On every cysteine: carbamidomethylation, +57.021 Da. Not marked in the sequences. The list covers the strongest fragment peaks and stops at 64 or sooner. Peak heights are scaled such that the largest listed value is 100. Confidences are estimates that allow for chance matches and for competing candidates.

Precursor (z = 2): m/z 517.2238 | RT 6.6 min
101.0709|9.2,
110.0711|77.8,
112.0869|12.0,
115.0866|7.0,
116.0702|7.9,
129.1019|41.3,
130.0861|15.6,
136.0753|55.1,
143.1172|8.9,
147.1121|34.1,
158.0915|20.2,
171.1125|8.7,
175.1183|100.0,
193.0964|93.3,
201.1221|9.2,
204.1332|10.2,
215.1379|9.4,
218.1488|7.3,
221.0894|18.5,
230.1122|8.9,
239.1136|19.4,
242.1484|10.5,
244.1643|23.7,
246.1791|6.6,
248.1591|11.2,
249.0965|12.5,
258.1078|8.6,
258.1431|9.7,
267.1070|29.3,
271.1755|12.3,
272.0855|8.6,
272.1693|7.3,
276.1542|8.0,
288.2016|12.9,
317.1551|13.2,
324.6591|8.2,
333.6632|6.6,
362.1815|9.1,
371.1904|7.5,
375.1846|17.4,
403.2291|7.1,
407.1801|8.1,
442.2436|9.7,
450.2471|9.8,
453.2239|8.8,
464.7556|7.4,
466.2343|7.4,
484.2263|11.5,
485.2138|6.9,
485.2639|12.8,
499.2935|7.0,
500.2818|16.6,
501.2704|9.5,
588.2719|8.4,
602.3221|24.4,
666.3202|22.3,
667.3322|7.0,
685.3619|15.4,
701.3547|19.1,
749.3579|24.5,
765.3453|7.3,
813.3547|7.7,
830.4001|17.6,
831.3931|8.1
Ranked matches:
- GYM[Oxidation]TDM[Oxidation]KR: 95%
Modifications: oxidation on M3 and oxidation on M6 | Molecular formula: C41H68N12O15S2 | Calculated mass: 1032.4369 Da | Measured neutral mass: 1032.433 Da | Residues the ladder does not order: G1-Y2, T4-D5, M6-K7
Fragment annotation: 175.1183 y1 | 193.0964 a2 | 136.0753 Imm-Y | 749.3579 y6-CH4SO | 602.3221 y5-CH4SO | 666.3202 y5 | 158.0915 y1-NH3 | 221.0894 b2 | 375.1846 y6-CH4SO++ | 112.0869 Imm-R-NH3 | 450.2471 y3 | 324.6591 y5-H2O++ | 407.1801 y6++ | 813.3547 y6 | 333.6632 y5++

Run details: Proteins were cut into peptides with trypsin. For these measurements the instrument was Q Exactive HF and fragmentation was done by HCD.